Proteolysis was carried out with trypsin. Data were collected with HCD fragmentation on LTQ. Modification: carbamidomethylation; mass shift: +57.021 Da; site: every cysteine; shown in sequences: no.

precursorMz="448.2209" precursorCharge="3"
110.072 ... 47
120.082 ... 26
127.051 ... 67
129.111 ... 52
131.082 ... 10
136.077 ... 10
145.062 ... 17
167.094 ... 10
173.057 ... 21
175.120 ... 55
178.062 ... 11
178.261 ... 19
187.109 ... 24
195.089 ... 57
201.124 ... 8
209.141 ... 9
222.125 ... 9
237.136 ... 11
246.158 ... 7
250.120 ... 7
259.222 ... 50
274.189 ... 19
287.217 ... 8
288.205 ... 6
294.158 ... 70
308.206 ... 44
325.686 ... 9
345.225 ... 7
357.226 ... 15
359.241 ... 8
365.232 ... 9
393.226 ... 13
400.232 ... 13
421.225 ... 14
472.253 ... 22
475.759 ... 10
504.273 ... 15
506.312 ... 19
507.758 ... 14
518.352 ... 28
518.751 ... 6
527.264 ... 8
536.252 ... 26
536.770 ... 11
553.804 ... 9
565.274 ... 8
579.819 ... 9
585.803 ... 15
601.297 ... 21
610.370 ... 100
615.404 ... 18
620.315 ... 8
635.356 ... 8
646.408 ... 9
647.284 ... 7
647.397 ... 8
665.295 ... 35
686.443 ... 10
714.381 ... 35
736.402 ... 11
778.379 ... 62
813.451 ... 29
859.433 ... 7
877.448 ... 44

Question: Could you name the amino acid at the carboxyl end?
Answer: That is arginine (R).

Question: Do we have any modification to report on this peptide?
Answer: Yes (oxidation on M10).

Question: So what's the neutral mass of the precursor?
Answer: By the relation M = (m/z − 1.00728) × 3, M is 1341.641 Da.

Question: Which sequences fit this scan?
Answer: GDVGHVLEDM(+15.99)VR (confidence 0.99)

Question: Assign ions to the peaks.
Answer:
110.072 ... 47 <imm(H)>
120.082 ... 26 <n/a>
127.051 ... 67 <n/a>
129.111 ... 52 <n/a>
131.082 ... 10 <n/a>
136.077 ... 10 <n/a>
145.062 ... 17 <a2>
167.094 ... 10 <n/a>
173.057 ... 21 <b2>
175.120 ... 55 <y1>
178.062 ... 11 <n/a>
178.261 ... 19 <n/a>
187.109 ... 24 <n/a>
195.089 ... 57 <n/a>
201.124 ... 8 <n/a>
209.141 ... 9 <n/a>
222.125 ... 9 <n/a>
237.136 ... 11 <n/a>
246.158 ... 7 <n/a>
250.120 ... 7 <n/a>
259.222 ... 50 <n/a>
274.189 ... 19 <y2>
287.217 ... 8 <n/a>
288.205 ... 6 <n/a>
294.158 ... 70 <VGH internal>
308.206 ... 44 <n/a>
325.686 ... 9 <n/a>
345.225 ... 7 <n/a>
357.226 ... 15 <y3-CH4SO>
359.241 ... 8 <n/a>
365.232 ... 9 <n/a>
393.226 ... 13 <VGHV internal>
400.232 ... 13 <n/a>
421.225 ... 14 <y3>
472.253 ... 22 <y4-CH4SO>
475.759 ... 10 <y8-CH4SO^2>
504.273 ... 15 <n/a>
506.312 ... 19 <n/a>
507.758 ... 14 <y8^2>
518.352 ... 28 <n/a>
518.751 ... 6 <n/a>
527.264 ... 8 <y9-H2O^2>
536.252 ... 26 <y4>
536.770 ... 11 <n/a>
553.804 ... 9 <y10-CH4SO^2>
565.274 ... 8 <b6>
579.819 ... 9 <n/a>
585.803 ... 15 <y10^2>
601.297 ... 21 <y5-CH4SO>
610.370 ... 100 <n/a>
615.404 ... 18 <n/a>
620.315 ... 8 <n/a>
635.356 ... 8 <n/a>
646.408 ... 9 <n/a>
647.284 ... 7 <y5-H2O>
647.397 ... 8 <n/a>
665.295 ... 35 <y5>
686.443 ... 10 <n/a>
714.381 ... 35 <y6-CH4SO>
736.402 ... 11 <n/a>
778.379 ... 62 <y6>
813.451 ... 29 <y7-CH4SO>
859.433 ... 7 <y7-H2O>
877.448 ... 44 <y7>